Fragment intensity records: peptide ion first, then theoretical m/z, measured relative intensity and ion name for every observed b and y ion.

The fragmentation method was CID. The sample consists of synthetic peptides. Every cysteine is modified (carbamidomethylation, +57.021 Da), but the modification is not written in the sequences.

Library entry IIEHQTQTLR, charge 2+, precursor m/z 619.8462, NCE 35
<peaks>
175.119 4 "y1+"
227.175 15 "b2+"
288.203 8 "y2+"
356.218 6 "b3+"
373.711 3 "y6++"
389.251 19 "y3+"
425.725 5 "b7++"
442.241 90 "y7++"
476.248 3 "b8++"
493.277 40 "b4+"
506.762 100 "y8++"
517.309 31 "y4+"
532.790 6 "b9++"
563.304 60 "y9++"
722.383 12 "b6+"
746.416 87 "y6+"
850.442 14 "b7+"
883.474 62 "y7+"
951.489 8 "b8+"
1012.517 59 "y8+"
1064.573 12 "b9+"
</peaks>

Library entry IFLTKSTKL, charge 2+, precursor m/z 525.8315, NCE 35
<peaks>
260.197 3 "y2+"
261.160 43 "b2+"
361.245 1 "y3+"
374.244 8 "b3+"
395.755 24 "y7++"
448.277 10 "y4+"
460.284 27 "b8++"
469.289 72 "y8++"
475.292 5 "b4+"
576.372 10 "y5+"
603.386 2 "b5+"
677.419 40 "y6+"
690.419 2 "b6+"
790.503 100 "y7+"
791.466 41 "b7+"
919.561 5 "b8+"
937.572 11 "y8+"
</peaks>

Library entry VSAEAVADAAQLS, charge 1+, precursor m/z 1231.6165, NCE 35
<peaks>
557.293 2 "b6+"
628.330 3 "b7+"
675.331 2 "y7+"
743.357 5 "b8+"
814.394 11 "b9+"
885.431 20 "b10+"
1013.490 26 "b11+"
1126.574 100 "b12+"
</peaks>

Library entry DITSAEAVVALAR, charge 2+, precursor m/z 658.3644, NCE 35
<peaks>
229.118 11 "b2+"
246.156 32 "y2+"
330.166 11 "b3+"
359.240 67 "y3+"
414.751 2 "y8++"
417.198 3 "b4+"
430.277 100 "y4+"
450.269 1 "y9++"
488.235 13 "b5+"
493.785 2 "y10++"
529.346 85 "y5+"
544.309 37 "y11++"
600.851 18 "y12++"
617.278 25 "b6+"
628.414 55 "y6+"
688.315 29 "b7+"
699.451 50 "y7+"
787.383 55 "b8+"
828.494 81 "y8+"
886.452 68 "b9+"
899.531 32 "y9+"
957.489 62 "b10+"
986.563 33 "y10+"
1070.573 42 "b11+"
1087.611 41 "y11+"
1141.610 16 "b12+"
</peaks>

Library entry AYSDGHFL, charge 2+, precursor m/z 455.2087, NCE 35
<peaks>
235.108 34 "b2+"
322.140 6 "b3+"
338.158 2 "y6++"
389.661 2 "b7++"
419.690 4 "y7++"
437.167 11 "b4+"
473.251 4 "y4+"
588.278 9 "y5+"
675.310 100 "y6+"
778.315 1 "b7+"
</peaks>

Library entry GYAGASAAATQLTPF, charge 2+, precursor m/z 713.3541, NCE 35
<peaks>
263.139 53 "y2+"
364.187 12 "y3+"
420.188 4 "b5+"
477.271 3 "y4+"
507.220 2 "b6+"
578.257 6 "b7+"
605.329 9 "y5+"
649.294 11 "b8+"
720.331 2 "b9+"
777.414 12 "y7+"
821.379 7 "b10+"
848.451 8 "y8+"
919.488 3 "y9+"
949.437 6 "b11+"
1006.520 7 "y10+"
1062.521 19 "b12+"
1134.579 3 "y12+"
1163.569 100 "b13+"
</peaks>

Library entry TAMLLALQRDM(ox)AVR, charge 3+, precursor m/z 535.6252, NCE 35
<peaks>
173.092 4 "b2+"
304.133 6 "b3+"
382.198 7 "y6++"
417.217 7 "b4+"
446.227 10 "y7++"
492.260 2 "y4+"
499.794 6 "b9++"
502.769 14 "y8++"
530.301 1 "b5+"
557.308 1 "b10++"
594.830 29 "y10++"
601.338 4 "b6+"
607.287 3 "y5+"
651.372 36 "y11++"
714.422 3 "b7+"
715.878 3 "b13++"
716.892 100 "y12++"
752.410 4 "y13++"
842.480 1 "b8+"
</peaks>

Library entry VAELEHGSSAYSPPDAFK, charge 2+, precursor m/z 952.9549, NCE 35
<peaks>
365.218 14 "y3+"
480.245 7 "y4+"
542.282 7 "b5+"
577.298 14 "y5+"
674.351 100 "y6+"
679.341 32 "b6+"
682.318 21 "y13++"
736.362 14 "b7+"
746.839 7 "y14++"
761.383 50 "y7+"
803.381 18 "y15++"
806.368 7 "b16++"
823.394 18 "b8+"
867.902 18 "y16++"
879.902 7 "b17++"
903.421 11 "y17++"
910.427 18 "b9+"
924.446 36 "y8+"
981.464 14 "b10+"
995.483 18 "y9+"
1082.515 18 "y10+"
1144.527 46 "b11+"
1169.547 25 "y11+"
1226.569 82 "y12+"
1231.559 71 "b12+"
1328.612 4 "b13+"
1363.628 39 "y13+"
1492.670 7 "y14+"
1540.691 18 "b15+"
1611.729 7 "b16+"
1758.797 11 "b17+"
</peaks>

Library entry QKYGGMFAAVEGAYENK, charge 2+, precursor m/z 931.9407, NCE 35
<peaks>
553.262 43 "y4+"
681.320 86 "y6+"
803.864 14 "y15++"
810.363 100 "y7+"
858.888 29 "b16++"
867.911 43 "y16++"
909.431 86 "y8+"
980.468 86 "y9+"
1051.505 71 "y10+"
1053.519 29 "b10+"
1182.561 29 "b11+"
1198.574 71 "y11+"
1386.636 14 "y13+"
1443.657 43 "y14+"
1602.726 14 "b15+"
1606.721 57 "y15+"
</peaks>